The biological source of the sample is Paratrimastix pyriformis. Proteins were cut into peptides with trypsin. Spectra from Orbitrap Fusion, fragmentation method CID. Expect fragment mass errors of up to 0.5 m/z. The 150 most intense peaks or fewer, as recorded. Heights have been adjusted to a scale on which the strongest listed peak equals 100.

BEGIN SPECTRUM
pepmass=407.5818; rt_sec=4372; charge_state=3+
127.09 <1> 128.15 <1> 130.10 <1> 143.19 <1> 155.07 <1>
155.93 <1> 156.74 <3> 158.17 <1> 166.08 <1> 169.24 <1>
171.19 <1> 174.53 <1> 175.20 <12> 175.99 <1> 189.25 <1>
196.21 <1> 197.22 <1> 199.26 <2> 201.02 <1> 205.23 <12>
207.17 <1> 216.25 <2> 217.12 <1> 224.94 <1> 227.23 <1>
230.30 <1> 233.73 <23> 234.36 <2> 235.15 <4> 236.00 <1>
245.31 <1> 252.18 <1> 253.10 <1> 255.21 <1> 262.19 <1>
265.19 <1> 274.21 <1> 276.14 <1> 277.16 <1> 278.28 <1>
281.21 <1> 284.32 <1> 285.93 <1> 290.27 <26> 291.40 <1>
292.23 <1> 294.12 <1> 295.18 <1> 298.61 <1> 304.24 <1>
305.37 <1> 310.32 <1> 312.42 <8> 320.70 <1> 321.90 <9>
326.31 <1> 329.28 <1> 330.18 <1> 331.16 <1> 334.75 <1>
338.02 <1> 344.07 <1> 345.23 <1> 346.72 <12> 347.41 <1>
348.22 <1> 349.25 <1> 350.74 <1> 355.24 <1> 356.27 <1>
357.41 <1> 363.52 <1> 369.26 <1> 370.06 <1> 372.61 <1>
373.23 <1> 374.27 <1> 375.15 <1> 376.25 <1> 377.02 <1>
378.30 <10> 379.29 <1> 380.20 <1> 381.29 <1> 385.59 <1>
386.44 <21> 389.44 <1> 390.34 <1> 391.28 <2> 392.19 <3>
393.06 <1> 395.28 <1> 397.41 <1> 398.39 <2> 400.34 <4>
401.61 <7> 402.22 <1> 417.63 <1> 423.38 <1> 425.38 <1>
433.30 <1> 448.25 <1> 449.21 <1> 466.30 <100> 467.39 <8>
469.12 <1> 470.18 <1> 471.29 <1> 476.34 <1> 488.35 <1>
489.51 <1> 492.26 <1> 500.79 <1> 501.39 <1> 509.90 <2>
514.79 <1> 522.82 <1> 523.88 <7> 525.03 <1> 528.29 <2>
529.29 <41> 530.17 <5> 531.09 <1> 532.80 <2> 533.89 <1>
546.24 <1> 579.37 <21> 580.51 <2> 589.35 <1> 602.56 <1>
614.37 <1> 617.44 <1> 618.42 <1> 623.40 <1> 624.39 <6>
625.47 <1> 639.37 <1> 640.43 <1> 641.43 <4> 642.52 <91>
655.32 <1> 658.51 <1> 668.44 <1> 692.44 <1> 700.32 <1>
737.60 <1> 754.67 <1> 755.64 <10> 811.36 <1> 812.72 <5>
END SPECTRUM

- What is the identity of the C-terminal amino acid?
  Arginine, symbol R.

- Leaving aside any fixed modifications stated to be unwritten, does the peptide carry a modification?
  Yes, list a TMT 6/10/11-plex tag on the N-terminus.

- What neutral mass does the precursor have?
  By the relation M = (m/z − 1.00728) × 3, M is 1219.724 Da.

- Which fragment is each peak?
  y2^2+ = 156.74, y1 = 175.20, y3^2+ = 205.23, y4^2+ = 233.73, y5^2+ = 290.27, b4^2+ = 321.90, y6^2+ = 346.72, b5^2+ = 378.30, y3-NH3 = 392.19, y3-NH3 isotope = 393.06, b2 = 400.34, precursor-H2O^3+ = 401.61, y4 = 466.30, y4 isotope = 467.39, b8^2+ = 523.88, b3 = 529.29, b3 isotope = 530.17, y5 = 579.37, y5 isotope = 580.51, b4-H2O = 624.39, b4-H2O isotope = 625.47, b4 = 642.52, b5 = 755.64, b6 = 812.72

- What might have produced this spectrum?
  (tmt)-VAELLGPHR - very strong, 99%

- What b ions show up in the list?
  b2, b3, b4, b5, b6 and b8.

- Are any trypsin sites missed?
  No.